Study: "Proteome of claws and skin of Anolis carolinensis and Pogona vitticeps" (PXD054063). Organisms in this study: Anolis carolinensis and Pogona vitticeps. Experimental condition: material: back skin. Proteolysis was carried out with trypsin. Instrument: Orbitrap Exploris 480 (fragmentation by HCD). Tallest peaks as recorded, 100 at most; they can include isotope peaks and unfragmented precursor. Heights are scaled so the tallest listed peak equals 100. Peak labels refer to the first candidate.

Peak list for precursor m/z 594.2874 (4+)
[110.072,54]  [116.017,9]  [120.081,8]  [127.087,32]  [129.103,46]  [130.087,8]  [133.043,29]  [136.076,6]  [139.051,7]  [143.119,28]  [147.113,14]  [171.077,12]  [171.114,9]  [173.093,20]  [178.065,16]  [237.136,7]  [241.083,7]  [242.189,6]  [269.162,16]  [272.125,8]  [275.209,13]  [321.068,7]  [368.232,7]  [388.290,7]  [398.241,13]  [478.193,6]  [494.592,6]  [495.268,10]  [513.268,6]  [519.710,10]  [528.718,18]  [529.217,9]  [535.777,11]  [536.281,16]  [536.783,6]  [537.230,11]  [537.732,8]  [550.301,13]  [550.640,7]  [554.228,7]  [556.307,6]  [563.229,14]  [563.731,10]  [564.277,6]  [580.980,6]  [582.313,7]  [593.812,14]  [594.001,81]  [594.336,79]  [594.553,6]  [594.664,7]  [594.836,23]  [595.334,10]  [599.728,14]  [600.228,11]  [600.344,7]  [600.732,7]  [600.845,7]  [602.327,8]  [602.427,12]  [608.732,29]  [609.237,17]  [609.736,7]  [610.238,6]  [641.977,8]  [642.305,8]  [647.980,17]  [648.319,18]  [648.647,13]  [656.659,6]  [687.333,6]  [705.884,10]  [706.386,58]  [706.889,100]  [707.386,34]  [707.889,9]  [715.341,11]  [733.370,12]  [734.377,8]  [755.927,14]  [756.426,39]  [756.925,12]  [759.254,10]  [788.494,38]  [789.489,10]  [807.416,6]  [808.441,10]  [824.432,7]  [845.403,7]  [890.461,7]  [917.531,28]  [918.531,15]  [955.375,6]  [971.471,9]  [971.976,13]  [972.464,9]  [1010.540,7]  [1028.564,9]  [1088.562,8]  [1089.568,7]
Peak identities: 147.11 (y1); 275.21 (y2); 388.29 (y3); 602.43 (y5); 788.49 (y7); 917.53 (y8); 808.44 (y14^2); 321.07 (b2); 759.25 (b6); 955.38 (b8); 478.19 (b8^2); 528.72 (b9^2); 608.73 (b10^2); 129.10 (y1-H2O); 130.09 (y1-NH3); 1028.56 (y9-NH3); 519.71 (b9-H2O^2); 599.73 (b10-H2O^2); 133.04 (a1); 110.07 (Imm-H); 529.22 (b9^2 isotope); 600.23 (b10-H2O^2 isotope); 600.73 (b10-H2O^2 2nd isotope); 609.24 (b10^2 isotope); 609.74 (b10^2 2nd isotope); 610.24 (b10^2 3rd isotope); 918.53 (y8 isotope)
Rank 1: C[Carbamidomethyl]C[Carbamidomethyl]ATEHPVTC[Carbamidomethyl]LQEGETLLKK 0.99
Chemical formula: C98H164N28O34S3 | Calculated mass: 2373.1127 Da | Mass error: +3.3 ppm | Bonds covered: 11 of 19 | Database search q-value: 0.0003 | Source protein: Alpha-fetoprotein-like (LOC110089918, A0A6J0V7Y0) | Protein's organism: Pogona vitticeps